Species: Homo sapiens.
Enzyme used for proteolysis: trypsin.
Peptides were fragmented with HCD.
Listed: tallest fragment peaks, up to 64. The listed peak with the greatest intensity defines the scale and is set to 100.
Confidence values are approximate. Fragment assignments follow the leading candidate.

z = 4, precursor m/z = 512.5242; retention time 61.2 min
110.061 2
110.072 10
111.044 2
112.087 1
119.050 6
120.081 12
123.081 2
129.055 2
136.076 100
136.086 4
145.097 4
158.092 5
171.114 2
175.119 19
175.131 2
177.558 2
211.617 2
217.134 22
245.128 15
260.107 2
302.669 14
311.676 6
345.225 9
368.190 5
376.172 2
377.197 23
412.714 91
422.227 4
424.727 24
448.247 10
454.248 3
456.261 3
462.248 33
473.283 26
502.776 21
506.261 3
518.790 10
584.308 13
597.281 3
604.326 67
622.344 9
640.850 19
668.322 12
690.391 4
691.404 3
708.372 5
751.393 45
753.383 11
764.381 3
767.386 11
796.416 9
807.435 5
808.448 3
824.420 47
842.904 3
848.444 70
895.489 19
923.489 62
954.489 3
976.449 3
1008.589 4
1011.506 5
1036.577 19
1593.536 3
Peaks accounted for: y1 (175.12); y3 (345.23); y4 (473.28); y5 (604.33); y5(2+) (302.67); y6 (751.39); y7 (848.44); y7(2+) (424.73); y8 (1011.51); y8(2+) (506.26); b3 (422.23); b3(2+) (211.62); b5 (622.34); b5(2+) (311.68); b6 (753.38); b6(2+) (377.20); b7 (824.42); b7(2+) (412.71); b8 (923.49); b8(2+) (462.25); b9 (1036.58); b9(2+) (518.79); y1-NH3 (158.09); y4-NH3 (456.26); b6-H2O(2+) (368.19); a8 (895.49); AV internal (171.11); PF-CO internal (217.13); PF internal (245.13); MQ internal (260.11); PFM internal (376.17); H immonium (110.07); R-NH3 immonium (112.09); F immonium (120.08); Y immonium (136.08)
Top hit: RHQISMAVIYPFMQGLR (secure, 99%)
Molecular formula: C92H147N27O22S2; Share of listed intensity explained: 83%; Protein's organism: Homo sapiens; Neutral mass: 2046.068 Da; Order not fixed by the main ion series: R1-Q3, I4-S5, G15-L16